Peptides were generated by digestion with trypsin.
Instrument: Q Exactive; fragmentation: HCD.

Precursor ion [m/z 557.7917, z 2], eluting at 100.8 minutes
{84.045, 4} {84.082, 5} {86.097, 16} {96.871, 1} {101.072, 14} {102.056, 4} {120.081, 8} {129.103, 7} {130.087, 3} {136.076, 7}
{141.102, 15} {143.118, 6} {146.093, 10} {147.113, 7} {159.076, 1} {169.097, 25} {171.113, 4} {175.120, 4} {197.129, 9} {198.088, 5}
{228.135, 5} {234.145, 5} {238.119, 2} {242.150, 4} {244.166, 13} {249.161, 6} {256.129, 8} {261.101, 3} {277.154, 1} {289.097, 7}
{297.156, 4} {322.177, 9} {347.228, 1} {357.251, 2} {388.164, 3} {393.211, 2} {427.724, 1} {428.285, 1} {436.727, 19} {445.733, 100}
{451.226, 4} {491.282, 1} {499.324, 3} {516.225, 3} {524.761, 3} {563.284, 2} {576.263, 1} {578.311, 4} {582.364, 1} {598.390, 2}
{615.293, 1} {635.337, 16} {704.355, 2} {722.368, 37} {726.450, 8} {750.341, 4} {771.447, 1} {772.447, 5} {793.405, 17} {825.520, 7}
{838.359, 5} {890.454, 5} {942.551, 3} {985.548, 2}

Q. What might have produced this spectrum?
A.
  [Gln->pyro-Glu]-QIPASGSGSLSK (confident, 99%)

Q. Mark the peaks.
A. 84.045 a1, 84.082 imm(K-NH3), 86.097 imm(L/I), 101.072 imm(Q), 129.103 y1-H2O, 130.087 y1-NH3, 141.102 internal PA-CO, 147.113 y1, 159.076 internal AS, 169.097 internal PA, 197.129 a2, 234.145 y2, 238.119 internal PAS-H2O, 256.129 internal PAS, 322.177 b3, 347.228 y3, 393.211 b4, 436.727 y10-H2O++, 445.733 y10++, 491.282 y5, 578.311 y6, 635.337 y7, 704.355 y8-H2O, 722.368 y8, 750.341 b9-H2O, 793.405 y9, 890.454 y10

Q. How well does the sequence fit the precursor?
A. m/z calculated: 557.7906. Resulting error: +2.0 ppm.